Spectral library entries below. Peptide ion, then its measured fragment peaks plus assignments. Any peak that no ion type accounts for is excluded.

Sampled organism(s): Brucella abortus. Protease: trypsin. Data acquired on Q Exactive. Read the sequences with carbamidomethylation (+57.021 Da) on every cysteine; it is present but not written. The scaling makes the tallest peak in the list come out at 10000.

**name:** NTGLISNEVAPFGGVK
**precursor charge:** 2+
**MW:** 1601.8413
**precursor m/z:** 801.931
mass, height, Ion
129.103, 2249, y1-H2O
130.086, 684, y1-NH3
147.113, 810, y1
188.104, 870, a2
216.098, 9116, b2
255.109, 1041, b3-H2O
272.160, 1000, TGL internal
273.119, 5981, b3
303.204, 961, y3
358.208, 930, a4
360.225, 1927, y4
369.178, 685, b4-NH3
386.205, 3875, b4
458.240, 751, PFGGV internal
482.265, 516, b5-NH3
604.344, 10000, y6
675.384, 5601, y7
774.454, 3257, y8
903.488, 2073, y9
1017.534, 2179, y10
1104.573, 8379, y11
1217.657, 5020, y12
Estimated probability: 0.99

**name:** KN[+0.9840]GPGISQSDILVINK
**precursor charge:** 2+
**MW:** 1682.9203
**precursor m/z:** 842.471
mass, height, Ion
129.103, 8159, y1-H2O
130.087, 977, y1-NH3
147.113, 2500, y1
213.161, 828, LV internal
226.119, 3672, b2-H2O
228.134, 914, IN internal
244.130, 3787, b2
261.156, 10000, y2
374.241, 6875, y3
473.310, 2664, y4
549.774, 2185, b11 2+
568.310, 3274, b6
586.391, 1945, y5
606.315, 1110, b12 2+
692.393, 1914, y13 2+
720.904, 926, y14 2+
833.451, 989, prec-H2O 2+
833.958, 3179, prec-NH3 2+
901.540, 841, y8
985.454, 3064, b10
1080.516, 797, b11-H2O
1098.542, 3826, b11
1116.632, 5317, y10
1211.635, 4893, b12
1292.689, 871, b13-H2O
1310.696, 6489, b13
1423.768, 2664, b14
1424.774, 2915, b14 13C
1440.807, 1875, y14
1538.816, 781, y15-NH3
1555.818, 741, y15
Estimated probability: 0.90

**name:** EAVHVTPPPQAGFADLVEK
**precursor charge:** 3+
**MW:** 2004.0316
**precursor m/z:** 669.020
mass, height, Ion
120.082, 2479, imm F
226.120, 2386, PQ internal
258.144, 1385, y2-H2O
276.158, 1365, y2
297.156, 925, PQA internal
323.171, 1722, PPQ internal
358.694, 10000, b7-H2O 2+
367.697, 4634, b7 2+
375.223, 1980, y3
394.211, 890, PPQA internal
407.217, 2153, b8-H2O 2+
416.223, 8486, b8 2+
419.204, 856, b4-H2O
420.226, 3093, PPPQ internal
437.216, 1610, b4
488.310, 2485, y4
518.274, 1991, b5-H2O
536.286, 1918, b5
564.292, 835, b11 2+
603.330, 3162, y5
619.322, 5669, b6-H2O
636.332, 803, y12 2+
637.334, 8110, b6
674.371, 4355, y6
716.375, 2235, b7-H2O
734.385, 3992, b7
821.446, 2820, y7
878.463, 9502, y8
949.501, 8994, y9
1060.536, 2727, y10-NH3
1077.548, 1532, y10
1174.613, 4409, y11
Estimated probability: 0.99